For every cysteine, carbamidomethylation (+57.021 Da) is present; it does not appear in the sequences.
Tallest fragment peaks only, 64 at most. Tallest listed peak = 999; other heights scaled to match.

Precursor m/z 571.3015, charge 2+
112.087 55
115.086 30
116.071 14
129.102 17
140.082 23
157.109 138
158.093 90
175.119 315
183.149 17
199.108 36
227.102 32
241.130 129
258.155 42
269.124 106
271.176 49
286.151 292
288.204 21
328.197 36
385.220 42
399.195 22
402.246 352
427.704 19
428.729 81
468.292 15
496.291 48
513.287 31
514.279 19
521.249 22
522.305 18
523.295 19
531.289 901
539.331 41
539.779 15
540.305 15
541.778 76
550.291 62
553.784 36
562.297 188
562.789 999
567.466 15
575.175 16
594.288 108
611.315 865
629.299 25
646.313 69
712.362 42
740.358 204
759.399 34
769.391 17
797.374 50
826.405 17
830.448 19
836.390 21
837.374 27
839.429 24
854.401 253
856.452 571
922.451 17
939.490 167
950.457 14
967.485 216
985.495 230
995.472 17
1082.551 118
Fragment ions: y1 +R at 175.119, y2 +L at 288.204, y4 +GG at 402.246, y5 +E at 531.289, y6 +D at 646.313, y7 +L at 759.399, y8 +P at 856.452, y8(2+) at 428.729, y9 +E at 985.495, b2 +RE at 286.151, b4 +PL at 496.291, b5 +D at 611.315, b6 +E at 740.358, b7 +G at 797.374, b7(2+) at 399.195, b8 +G at 854.401, b8(2+) at 427.704, b9 +L at 967.485, y1-18 at 157.109, y1-17 at 158.093, y2-17 at 271.176, y3-17 at 328.197, y4-17 at 385.220, y8-17 at 839.429, b2-17 at 269.124, b5-17 at 594.288, b8-18 at 836.390, b8-17 at 837.374, b9-17 at 950.457, a2 at 258.155, a4 at 468.292, a6 at 712.362, a8 at 826.405, a9 at 939.490, parent-18(2+) at 562.297, parent-17(2+) at 562.789, EP-28 internal at 199.108, EP internal at 227.102, imm R-17 at 112.087
Peptide: REPLDEGGLR
Confidence in the match: secure
Modifications: none; Calculated monoisotopic mass: 1140.5887 Da; Matched intensity: 89%

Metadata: Conditions of this sample: run type: standard. Peptides were fragmented with HCD. Origin: chemical peptide synthesis.